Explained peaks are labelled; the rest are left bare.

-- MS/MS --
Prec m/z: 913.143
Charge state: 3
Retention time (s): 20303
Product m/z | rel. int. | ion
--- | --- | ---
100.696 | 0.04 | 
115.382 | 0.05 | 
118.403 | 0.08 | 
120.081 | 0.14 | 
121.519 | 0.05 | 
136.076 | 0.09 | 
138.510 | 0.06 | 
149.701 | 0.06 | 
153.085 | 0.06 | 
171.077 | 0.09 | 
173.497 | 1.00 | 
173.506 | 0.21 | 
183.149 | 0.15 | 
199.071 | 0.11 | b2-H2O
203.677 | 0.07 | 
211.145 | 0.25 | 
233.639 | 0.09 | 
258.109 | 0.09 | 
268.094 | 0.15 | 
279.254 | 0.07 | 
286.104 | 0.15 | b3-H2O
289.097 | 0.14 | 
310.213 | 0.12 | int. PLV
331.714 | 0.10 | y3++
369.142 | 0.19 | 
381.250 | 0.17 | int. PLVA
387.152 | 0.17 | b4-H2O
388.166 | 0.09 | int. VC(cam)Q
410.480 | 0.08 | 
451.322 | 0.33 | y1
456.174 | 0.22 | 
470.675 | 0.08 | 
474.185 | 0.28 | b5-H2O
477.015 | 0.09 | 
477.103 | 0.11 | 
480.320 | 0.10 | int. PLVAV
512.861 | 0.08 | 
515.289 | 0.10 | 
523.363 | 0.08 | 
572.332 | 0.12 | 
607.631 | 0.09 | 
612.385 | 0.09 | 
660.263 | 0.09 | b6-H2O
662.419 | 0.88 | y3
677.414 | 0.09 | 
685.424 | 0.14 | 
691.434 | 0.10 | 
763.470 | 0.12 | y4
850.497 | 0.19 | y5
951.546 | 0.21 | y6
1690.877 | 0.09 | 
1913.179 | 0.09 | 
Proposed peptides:
* (ac)-SSSTSWELPLVAVC(cam)QVTSTPNK(tmtpro), probability 60%
* none of these, probability 40%
Measured neutral mass: 2736.407 Da

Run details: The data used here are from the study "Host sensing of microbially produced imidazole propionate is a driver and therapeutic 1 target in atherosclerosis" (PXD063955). The sample was taken from Mus musculus. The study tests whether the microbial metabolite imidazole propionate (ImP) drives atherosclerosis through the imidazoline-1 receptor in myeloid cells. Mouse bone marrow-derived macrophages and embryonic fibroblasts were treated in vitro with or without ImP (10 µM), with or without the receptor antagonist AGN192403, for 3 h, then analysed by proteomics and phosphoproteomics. Cleavage enzyme: trypsin. Spectra were recorded on Orbitrap Fusion using HCD fragmentation.